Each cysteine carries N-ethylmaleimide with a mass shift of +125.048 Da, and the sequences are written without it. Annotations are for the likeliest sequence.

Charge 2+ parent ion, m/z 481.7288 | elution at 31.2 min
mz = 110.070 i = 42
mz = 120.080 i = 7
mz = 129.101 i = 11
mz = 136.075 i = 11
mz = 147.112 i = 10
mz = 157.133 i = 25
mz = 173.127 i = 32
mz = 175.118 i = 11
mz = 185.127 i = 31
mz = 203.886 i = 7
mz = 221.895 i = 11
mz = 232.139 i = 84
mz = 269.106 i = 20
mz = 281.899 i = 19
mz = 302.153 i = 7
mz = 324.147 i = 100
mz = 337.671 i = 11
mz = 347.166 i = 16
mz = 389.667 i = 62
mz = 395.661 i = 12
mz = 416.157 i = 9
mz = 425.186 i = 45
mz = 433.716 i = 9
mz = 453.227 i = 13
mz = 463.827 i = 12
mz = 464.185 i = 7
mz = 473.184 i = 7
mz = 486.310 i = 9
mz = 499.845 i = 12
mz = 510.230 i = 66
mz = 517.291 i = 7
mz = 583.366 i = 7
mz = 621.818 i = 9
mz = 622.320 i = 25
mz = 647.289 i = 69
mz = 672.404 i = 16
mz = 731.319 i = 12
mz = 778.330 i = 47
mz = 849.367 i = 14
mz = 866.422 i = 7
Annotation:
ion	m/z
y1	175.118
y2	232.139
y3	347.166
y4	510.230
y5	647.289
y5 2+	324.147
y6	778.330
y6 2+	389.667
y7	849.367
y7 2+	425.186
b2	185.127
b4	453.227
b6	731.319
a2	157.133
MH internal	269.106
HYD internal	416.157
imm H	110.070
imm Y	136.075
Candidates, best first:
1. LAMHYDGR: secure
Calculated monoisotopic mass: 961.4440 Da; Precursor error: -1.0 ppm; Intensity explained: 73%; Observed mass: 961.443 Da; Order taken from the database: none

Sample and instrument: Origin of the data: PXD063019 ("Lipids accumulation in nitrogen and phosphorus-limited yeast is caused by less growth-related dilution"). Organisms in this study: Yarrowia lipolytica and Rhodotorula toruloides. Conditions of this sample: strain: IFO0880; material: cells; method: label-free data-dependent acquisition, Orbitrap Fusion Lumos. Digestion of the proteins employed trypsin. MS2 fragmentation method: HCD.